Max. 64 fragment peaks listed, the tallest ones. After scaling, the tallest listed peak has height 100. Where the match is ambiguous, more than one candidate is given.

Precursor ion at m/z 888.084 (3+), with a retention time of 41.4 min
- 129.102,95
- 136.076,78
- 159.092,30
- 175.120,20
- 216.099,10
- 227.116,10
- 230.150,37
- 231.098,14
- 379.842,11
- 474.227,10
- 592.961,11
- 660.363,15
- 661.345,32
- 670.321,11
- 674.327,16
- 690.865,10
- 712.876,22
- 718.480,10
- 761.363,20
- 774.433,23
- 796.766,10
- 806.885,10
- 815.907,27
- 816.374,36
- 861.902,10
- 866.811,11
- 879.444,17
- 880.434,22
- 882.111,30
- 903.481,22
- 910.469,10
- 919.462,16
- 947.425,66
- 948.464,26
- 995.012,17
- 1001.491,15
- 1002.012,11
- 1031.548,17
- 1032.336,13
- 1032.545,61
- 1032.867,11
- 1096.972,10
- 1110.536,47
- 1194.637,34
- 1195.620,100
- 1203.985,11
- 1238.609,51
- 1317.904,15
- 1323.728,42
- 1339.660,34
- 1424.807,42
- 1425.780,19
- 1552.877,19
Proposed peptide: SRTEAESWYQ(+0.98)TKYEELQQTAGR 35% or SRTEAESWYQTKYEELQ(+0.98)QTAGR 10% or SRTEAESWYQTKYEELQQTAGR at M+1 10% or SRTEAESWYQTKYEELQQ(+0.98)TAGR 5% or none of these 40%
Peak assignments for the first candidate:
mz,ion
175.120,y1
474.227,b4
947.425,b8
816.374,b13(2+)
227.116,b2-NH3
136.076,immonium Y
159.092,immonium W

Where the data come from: organism=Homo sapiens. Proteolysis was carried out with trypsin. Fragmentation used: HCD.